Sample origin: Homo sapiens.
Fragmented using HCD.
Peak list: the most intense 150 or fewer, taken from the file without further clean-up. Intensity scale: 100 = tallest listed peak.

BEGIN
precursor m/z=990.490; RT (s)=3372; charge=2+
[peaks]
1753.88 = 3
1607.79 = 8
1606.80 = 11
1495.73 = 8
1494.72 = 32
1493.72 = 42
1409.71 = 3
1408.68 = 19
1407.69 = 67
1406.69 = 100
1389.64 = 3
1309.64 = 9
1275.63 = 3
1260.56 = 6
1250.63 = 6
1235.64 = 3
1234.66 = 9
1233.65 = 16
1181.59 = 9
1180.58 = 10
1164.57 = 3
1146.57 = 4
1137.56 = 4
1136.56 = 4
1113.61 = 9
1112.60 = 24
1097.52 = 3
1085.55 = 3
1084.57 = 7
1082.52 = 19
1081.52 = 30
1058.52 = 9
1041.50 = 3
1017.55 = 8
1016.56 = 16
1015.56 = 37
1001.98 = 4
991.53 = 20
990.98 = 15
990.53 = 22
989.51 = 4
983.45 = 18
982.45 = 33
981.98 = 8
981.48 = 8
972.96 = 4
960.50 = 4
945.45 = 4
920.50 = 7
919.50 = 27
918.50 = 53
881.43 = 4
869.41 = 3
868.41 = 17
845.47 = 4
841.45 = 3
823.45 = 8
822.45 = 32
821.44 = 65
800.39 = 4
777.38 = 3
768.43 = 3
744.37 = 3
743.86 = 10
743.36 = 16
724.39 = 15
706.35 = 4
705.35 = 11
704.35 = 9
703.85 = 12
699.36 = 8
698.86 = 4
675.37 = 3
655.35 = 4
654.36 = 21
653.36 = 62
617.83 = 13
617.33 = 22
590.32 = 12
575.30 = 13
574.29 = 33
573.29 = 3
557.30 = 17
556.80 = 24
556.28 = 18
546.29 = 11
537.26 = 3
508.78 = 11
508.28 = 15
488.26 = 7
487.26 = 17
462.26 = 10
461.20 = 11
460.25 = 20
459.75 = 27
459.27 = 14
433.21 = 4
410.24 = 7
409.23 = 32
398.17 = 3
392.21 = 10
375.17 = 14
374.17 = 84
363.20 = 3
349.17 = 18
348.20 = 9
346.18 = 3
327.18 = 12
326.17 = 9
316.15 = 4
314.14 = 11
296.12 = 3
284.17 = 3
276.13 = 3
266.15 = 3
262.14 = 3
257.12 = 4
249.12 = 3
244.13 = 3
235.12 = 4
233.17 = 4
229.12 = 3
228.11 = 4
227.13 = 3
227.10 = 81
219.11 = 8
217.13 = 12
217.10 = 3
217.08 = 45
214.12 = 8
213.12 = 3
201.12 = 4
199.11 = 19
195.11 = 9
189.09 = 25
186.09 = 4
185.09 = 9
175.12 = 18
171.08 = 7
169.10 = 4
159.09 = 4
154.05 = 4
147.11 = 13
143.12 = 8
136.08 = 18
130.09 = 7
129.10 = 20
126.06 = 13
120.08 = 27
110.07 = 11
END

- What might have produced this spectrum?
  PEFLSPEVVNYDQISDK
Confidence in the match: firm

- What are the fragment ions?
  [(147.11, "y1 +K"), (262.14, "y2 +D"), (349.17, "y3 +S"), (462.26, "y4 +I"), (590.32, "y5 +Q"), (705.35, "y6 +D"), (868.41, "y7 +Y"), (982.45, "y8 +N"), (1081.52, "y9 +V"), (1180.58, "y10 +V"), (1309.64, "y11 +E"), (1406.69, "y12 +P"), (703.85, "y12^2"), (1493.72, "y13 +S"), (1606.80, "y14 +L"), (1753.88, "y15 +F"), (227.10, "b2 +PE"), (374.17, "b3 +F"), (487.26, "b4 +L"), (574.29, "b5 +S"), (800.39, "b7 +PE"), (1275.63, "b11"), (129.10, "y1-H2O"), (130.09, "y1-NH3"), (244.13, "y2-H2O"), (573.29, "y5-NH3"), (556.28, "b5-H2O"), (199.11, "a2"), (346.18, "a3"), (546.29, "a5"), (981.48, "precursor-H2O^2"), (185.09, "int SP"), (201.12, "int LS"), (214.12, "int VN"), (229.12, "int EV"), (296.12, "int SPE-H2O"), (314.14, "int SPE"), (316.15, "int ISD"), (326.17, "int PEV"), (348.20, "int FLS"), (120.08, "imm. F"), (136.08, "imm. Y"), (228.11, "b2 M+1"), (375.17, "b3 M+1"), (488.26, "b4 M+1"), (575.30, "b5 M+1"), (704.35, "y12^2 M+1"), (706.35, "y6 M+1"), (869.41, "y7 M+1"), (981.98, "precursor-H2O^2 M+1"), (983.45, "y8 M+1"), (1082.52, "y9 M+1"), (1181.59, "y10 M+1"), (1407.69, "y12 M+1"), (1408.68, "y12 M+2"), (1494.72, "y13 M+1"), (1495.73, "y13 M+2"), (1607.79, "y14 M+1")]